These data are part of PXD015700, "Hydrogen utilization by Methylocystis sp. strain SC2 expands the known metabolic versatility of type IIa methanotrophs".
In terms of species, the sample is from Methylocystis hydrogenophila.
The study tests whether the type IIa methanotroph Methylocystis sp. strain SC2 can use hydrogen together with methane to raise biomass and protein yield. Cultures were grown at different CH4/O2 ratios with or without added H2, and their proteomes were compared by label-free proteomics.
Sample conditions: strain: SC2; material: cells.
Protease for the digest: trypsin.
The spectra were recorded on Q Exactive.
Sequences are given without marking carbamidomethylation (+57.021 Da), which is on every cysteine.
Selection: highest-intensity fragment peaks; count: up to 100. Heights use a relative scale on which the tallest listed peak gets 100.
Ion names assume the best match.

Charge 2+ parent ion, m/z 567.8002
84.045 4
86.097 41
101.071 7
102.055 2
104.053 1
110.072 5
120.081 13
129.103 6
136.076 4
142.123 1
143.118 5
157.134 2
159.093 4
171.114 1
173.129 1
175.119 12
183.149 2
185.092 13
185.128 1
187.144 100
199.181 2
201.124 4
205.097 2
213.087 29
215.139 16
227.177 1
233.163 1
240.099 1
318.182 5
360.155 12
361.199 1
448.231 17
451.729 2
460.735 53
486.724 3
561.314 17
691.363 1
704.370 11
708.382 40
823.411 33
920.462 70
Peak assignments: y1 at 175.119, y2 at 361.199, y3 at 448.231, y4 at 561.314, y5 at 708.382, y6 at 823.411, y7 at 920.462, y7++ at 460.735, b2 at 215.139, y5-NH3 at 691.363, y7-H2O++ at 451.729, a2 at 187.144, LS-CO internal at 173.129, PD-CO internal at 185.092, LS internal at 201.124, PD internal at 213.087, PDF internal at 360.155, immonium L/I at 86.097, immonium F at 120.081, immonium W at 159.093
Best candidate: TLPDFLSWR
Confidence: 99%
Elemental formula: C54H79N13O14
Calculated mass: 1133.5869 Da
Precursor mass error: -1.0 ppm
Backbone bonds with an ion: 7 of 8
Residues whose order the peaks leave open: T1-L2